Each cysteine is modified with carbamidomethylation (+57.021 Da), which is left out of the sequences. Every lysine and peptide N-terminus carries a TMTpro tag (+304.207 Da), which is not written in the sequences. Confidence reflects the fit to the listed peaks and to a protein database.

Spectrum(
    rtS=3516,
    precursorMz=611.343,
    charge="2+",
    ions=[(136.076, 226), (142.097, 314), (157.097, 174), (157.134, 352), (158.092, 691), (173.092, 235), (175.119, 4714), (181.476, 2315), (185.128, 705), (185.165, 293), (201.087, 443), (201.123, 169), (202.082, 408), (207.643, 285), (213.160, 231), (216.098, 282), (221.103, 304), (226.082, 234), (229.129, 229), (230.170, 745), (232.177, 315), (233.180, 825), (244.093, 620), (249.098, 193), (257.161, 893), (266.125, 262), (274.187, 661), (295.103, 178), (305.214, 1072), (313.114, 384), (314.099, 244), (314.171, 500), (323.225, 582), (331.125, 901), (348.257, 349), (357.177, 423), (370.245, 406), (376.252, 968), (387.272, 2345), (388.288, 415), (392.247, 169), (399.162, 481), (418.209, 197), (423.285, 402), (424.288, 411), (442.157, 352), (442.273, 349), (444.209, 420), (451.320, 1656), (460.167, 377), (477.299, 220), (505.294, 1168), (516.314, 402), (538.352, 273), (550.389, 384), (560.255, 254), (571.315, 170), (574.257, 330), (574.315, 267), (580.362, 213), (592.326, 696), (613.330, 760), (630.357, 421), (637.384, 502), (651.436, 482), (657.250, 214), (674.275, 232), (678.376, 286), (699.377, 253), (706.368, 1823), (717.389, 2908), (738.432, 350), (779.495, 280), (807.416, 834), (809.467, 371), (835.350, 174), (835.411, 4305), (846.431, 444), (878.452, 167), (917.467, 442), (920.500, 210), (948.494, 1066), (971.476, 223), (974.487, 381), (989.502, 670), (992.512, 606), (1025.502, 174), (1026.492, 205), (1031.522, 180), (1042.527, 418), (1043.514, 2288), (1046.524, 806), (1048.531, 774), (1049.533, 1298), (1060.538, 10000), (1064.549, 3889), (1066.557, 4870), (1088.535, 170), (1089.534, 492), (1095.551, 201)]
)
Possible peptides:
1. AESNELVR, confident, 99%
PTMs: only the fixed ones
Molecular formula: C45[13C]7H89N13[15N]2O18
Calculated mass: 1220.6686 Da
Matched intensity: 39%
Cleavages seen: 7 of 7
Protein match: Transmembrane prolyl 4-hydroxylase (P4htm, Q8BG58)
Position in protein: 267-274
Species: Mus musculus
Observed mass: 1220.671 Da
Residues whose order the peaks leave open: none
Fragment matches: 158.092 = y1-NH3; 175.119 = y1; 257.161 = y2-NH3; 274.187 = y2; 305.214 = intact tag; 313.114 = int(ESN-H2O); 331.125 = int(ESN); 348.257 = a1; 357.177 = int(NEL); 370.245 = y3-NH3; 376.252 = b1; 387.272 = y3; 444.209 = int(SNEL); 460.167 = int(ESNE); 477.299 = a2; 505.294 = b2; 516.314 = y4; 574.315 = b3-H2O; 592.326 = b3; 613.330 = y5-NH3; 630.357 = y5; 678.376 = a4; 699.377 = y6-H2O; 706.368 = b4; 717.389 = y6; 807.416 = a5; 835.411 = b5; 846.431 = y7; 920.500 = a6; 948.494 = b6

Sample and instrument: Organisms in this study: Homo sapiens and Mus musculus. Proteins were cut into peptides with trypsin. Tandem mass spectra were obtained on Orbitrap Eclipse by means of HCD fragmentation.